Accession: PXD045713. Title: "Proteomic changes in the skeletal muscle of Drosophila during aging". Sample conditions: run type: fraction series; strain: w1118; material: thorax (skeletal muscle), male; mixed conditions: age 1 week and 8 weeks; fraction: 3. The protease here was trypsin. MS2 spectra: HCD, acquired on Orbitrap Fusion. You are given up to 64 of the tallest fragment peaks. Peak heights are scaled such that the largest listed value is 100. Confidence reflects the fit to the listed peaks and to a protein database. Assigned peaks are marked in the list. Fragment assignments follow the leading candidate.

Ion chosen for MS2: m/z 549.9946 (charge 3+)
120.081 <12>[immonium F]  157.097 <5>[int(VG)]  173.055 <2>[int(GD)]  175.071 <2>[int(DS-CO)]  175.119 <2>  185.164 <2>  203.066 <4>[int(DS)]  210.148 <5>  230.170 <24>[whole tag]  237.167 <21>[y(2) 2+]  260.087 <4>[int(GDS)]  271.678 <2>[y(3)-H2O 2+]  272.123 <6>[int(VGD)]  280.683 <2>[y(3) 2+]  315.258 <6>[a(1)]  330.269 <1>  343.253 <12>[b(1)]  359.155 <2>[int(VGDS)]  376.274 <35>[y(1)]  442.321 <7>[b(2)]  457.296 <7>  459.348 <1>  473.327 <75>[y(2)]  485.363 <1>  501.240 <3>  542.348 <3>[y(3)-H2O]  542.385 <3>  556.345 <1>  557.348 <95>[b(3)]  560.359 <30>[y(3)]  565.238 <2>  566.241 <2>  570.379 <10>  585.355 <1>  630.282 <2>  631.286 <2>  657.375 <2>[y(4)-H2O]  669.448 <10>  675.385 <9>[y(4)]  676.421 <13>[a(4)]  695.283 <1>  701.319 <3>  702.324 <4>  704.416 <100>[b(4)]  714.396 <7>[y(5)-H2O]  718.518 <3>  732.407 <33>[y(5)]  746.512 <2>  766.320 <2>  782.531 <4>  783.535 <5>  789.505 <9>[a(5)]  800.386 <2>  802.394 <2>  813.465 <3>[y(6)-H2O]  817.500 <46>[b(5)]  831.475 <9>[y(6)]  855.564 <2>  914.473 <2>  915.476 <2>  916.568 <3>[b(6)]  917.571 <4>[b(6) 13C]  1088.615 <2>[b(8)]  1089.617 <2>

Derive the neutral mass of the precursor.
With 1.00728 as the proton mass, (m/z − 1.00728) × 3 = 1646.962 Da.

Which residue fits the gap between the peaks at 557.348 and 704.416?
The gap equals 147.068 and corresponds to phenylalanine (F), which has a residue mass of 147.068.

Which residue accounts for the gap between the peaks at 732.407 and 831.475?
For a gap of 99.068, the match is valine (V), with residue mass 99.068.

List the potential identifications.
{"(tmt)-IVDFIVGDSPK(tmt)": "99%"}
Probable co-eluting peptide: (tmt)-LNIVIVAEGAM(ox)DR (3+, m/z 549.31): 175.119 [y(1)] | 457.296 [b(2)] | 565.238 [y(5)] | 570.379 [b(3)] | 669.448 [b(4)] | 782.531 [b(5)]